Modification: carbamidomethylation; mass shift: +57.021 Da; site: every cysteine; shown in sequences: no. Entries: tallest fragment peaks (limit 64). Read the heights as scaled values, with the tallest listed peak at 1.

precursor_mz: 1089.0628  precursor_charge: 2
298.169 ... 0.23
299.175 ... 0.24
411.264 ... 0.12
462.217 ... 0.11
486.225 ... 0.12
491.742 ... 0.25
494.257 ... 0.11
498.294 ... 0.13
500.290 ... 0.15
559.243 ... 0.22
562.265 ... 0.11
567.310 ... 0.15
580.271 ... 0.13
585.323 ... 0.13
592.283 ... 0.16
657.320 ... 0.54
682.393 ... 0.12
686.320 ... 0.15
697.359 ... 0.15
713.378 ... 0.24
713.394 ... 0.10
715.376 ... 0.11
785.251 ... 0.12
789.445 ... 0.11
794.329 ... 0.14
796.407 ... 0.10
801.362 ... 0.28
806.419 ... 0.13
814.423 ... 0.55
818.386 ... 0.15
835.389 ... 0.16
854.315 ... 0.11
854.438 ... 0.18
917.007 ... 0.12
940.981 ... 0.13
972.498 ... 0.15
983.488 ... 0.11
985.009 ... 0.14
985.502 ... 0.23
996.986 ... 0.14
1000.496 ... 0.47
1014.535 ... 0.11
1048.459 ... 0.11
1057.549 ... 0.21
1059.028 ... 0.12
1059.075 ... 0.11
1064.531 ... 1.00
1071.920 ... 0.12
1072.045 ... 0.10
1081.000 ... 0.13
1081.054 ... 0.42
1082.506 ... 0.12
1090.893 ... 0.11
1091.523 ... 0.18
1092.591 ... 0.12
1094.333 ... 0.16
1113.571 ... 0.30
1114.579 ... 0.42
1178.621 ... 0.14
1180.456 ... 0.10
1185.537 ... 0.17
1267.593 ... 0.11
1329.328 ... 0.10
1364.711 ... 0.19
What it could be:
* TPVLSSQTWLPNPVVYM[Oxidation]TK | probable, 90%
Mods: oxidation on M17 | Error: -5.9 ppm | Explained intensity: 36% | Bonds covered: 9 of 18 | Residues the ladder does not order: T1-V3, P11-V14, V15-K19
What each peak is:
657.320,y(5)
1064.531,y(9)
298.169,b(3)
411.264,b(4)
498.294,b(5)
585.323,b(6)
713.378,b(7)
814.423,b(8)
1000.496,b(9)
1113.571,b(10)
494.257,y(4)-64
789.445,y(7)-64
567.310,b(6)-18
796.407,b(8)-18
983.488,b(9)-17

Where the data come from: Sample conditions: organism: Macaca fascicularis; material: sperm. The proteins were cleaved with trypsin. Acquisition instrument: timsTOF Pro.